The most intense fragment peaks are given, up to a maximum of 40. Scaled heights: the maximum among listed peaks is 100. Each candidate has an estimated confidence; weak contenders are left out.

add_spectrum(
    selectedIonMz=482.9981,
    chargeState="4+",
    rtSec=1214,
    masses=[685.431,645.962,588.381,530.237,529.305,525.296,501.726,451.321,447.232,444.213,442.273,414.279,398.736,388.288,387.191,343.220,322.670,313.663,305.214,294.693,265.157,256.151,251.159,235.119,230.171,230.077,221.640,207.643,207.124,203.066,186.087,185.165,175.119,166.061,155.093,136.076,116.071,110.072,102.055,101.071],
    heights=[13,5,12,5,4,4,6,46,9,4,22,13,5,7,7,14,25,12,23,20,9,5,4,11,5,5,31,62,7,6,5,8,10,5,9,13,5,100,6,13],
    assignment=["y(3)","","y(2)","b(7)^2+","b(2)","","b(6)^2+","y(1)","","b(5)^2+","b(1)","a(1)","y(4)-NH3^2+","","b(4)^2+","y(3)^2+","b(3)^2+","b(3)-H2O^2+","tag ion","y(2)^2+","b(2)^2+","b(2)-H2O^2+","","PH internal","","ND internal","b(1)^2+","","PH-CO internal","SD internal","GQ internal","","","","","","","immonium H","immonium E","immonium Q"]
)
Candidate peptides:
1. [+304.2071]-HSDENDGGQPHK[+304.2071]: firm, 99%
Modified residues: a TMTpro tag on the N-terminus and a TMTpro tag on K12 | Formula: C68[13C]14H127N21[15N]4O28 | Monoisotopic mass: 1927.9633 Da | Precursor error: -0.0 ppm | Intensity explained: 74% | Bond coverage: 10 of 11 | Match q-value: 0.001 | Measured neutral mass: 1927.963 Da

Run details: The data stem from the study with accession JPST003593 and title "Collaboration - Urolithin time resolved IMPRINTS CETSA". The sample is from Homo sapiens. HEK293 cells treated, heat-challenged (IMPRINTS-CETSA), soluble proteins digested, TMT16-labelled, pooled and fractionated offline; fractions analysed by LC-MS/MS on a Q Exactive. Recorded for this sample: strain: HEK293; material: cells; fraction: 2. The proteins were cleaved with trypsin. Run on Q Exactive, fragmented with HCD.